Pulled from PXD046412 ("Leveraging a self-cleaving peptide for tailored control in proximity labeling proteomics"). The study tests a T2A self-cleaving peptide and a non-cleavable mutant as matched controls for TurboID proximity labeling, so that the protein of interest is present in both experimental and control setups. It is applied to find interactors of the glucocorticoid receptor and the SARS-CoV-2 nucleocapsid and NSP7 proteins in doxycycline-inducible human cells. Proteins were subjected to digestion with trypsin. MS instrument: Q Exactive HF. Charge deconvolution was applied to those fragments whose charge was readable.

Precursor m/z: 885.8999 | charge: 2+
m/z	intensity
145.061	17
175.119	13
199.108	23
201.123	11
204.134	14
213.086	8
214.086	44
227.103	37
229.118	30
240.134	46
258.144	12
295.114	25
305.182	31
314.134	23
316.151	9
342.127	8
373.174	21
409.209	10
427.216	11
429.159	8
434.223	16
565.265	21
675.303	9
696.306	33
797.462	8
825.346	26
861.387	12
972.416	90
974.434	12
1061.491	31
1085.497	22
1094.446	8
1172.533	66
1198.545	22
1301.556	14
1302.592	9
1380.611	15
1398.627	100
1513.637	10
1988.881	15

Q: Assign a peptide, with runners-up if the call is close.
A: GSLDPESIFEMMETGK
Confidence: high
Other candidates: none

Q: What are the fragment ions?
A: 204.134 y2, 305.182 y3, 434.223 y4, 565.265 y5, 696.306 y6, 825.346 y7, 972.416 y8, 1085.497 y9, 1172.533 y10, 1398.627 y12, 145.061 b2, 258.144 b3, 373.174 b4, 1380.611 y12-H2O, 240.134 b3-H2O, 199.108 int PE-CO, 201.123 int SL, 213.086 int DP, 227.103 int PE, 229.118 int LD, 314.134 int PES, 316.151 int SLD, 342.127 int DPE, 427.216 int PESI, 429.159 int DPES